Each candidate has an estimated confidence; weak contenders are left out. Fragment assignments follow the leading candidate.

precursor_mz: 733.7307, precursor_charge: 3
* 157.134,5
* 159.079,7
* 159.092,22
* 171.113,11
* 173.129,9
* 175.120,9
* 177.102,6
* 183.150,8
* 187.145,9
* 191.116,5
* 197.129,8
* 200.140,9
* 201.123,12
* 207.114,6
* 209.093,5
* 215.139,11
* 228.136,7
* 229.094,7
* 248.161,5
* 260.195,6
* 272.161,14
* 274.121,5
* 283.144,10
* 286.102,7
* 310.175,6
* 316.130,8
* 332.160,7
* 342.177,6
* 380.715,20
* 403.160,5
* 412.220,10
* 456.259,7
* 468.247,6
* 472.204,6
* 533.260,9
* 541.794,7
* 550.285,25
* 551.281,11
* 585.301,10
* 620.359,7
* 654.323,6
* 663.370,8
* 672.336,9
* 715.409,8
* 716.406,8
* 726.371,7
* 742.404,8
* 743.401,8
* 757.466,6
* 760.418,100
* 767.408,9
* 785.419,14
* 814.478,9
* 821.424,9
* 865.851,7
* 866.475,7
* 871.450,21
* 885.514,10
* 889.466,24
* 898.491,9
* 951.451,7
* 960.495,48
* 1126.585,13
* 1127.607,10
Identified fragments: y7 (760.418) | y9 (960.495) | y5 (550.285) | y8 (889.466) | W immonium (159.092) | y8-H2O (871.450) | y7^2 (380.715) | b7 (785.419) | b10 (1126.585) | int(SL) (201.123) | b2 (171.113) | int(PLSN) (412.220) | b5 (585.301) | int(SL-CO) (173.129) | int(LN-CO) (200.140) | y5-NH3 (533.260) | b7-H2O (767.408) | b8 (898.491) | b6 (672.336) | y7-NH3 (743.401) | int(WE) (316.130) | y6 (663.370) | y7-H2O (742.404) | int(LN) (228.136) | b4 (456.259) | int(NN) (229.094) | int(LNN) (342.177) | b6-H2O (654.323) | y2 (248.161) | int(WES) (403.160)
Sequence: IGVWESLLNNLAEPLSNTTK, probability 99%
Molecular formula: C98H159N25O32
Monoisotopic mass: 2198.1583 Da
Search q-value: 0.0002
Order not fixed by the main ion series: I1-G2, V3-W4, S16-T18, T19-K20

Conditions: Protein digestion was performed with trypsin. Tandem mass spectra were obtained by HCD.